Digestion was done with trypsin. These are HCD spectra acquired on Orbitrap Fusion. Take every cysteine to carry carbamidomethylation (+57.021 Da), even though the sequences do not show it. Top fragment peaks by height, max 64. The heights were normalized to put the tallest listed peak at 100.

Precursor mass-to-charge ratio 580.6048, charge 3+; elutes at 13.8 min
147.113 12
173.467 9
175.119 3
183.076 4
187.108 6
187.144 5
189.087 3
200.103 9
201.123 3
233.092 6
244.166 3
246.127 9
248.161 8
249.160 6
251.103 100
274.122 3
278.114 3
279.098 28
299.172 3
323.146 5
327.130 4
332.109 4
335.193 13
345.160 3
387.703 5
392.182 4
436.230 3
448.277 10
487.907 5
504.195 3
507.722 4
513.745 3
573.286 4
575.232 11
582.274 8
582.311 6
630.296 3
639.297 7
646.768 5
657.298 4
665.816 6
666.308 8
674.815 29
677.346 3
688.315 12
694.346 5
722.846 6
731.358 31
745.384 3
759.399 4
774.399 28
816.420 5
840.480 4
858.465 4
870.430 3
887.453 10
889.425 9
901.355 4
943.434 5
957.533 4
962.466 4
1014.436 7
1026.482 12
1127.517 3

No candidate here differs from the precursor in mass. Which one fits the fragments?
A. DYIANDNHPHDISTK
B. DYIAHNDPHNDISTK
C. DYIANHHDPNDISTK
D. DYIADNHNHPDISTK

Candidate C.

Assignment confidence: 0.99
Assignments: 147.113 [y1] | 248.161 [y2] | 335.193 [y3] | 448.277 [y4] | 677.346 [y6] | 774.399 [y7] | 387.703 [y7++] | 889.425 [y8] | 1026.482 [y9] | 513.745 [y9++] | 582.274 [y10++] | 639.297 [y11++] | 674.815 [y12++] | 731.358 [y13++] | 487.907 [y13+++] | 279.098 [b2] | 392.182 [b3] | 646.768 [b11++] | 630.296 [y11-H2O++] | 665.816 [y12-H2O++] | 666.308 [y12-NH3++] | 722.846 [y13-NH3++] | 251.103 [a2] | 189.087 [int. ST] | 201.123 [int. IS] | 299.172 [int. IAN] | 323.146 [int. ANH] | 327.130 [int. DPN] | 436.230 [int. IANH] | 504.195 [int. NHHD]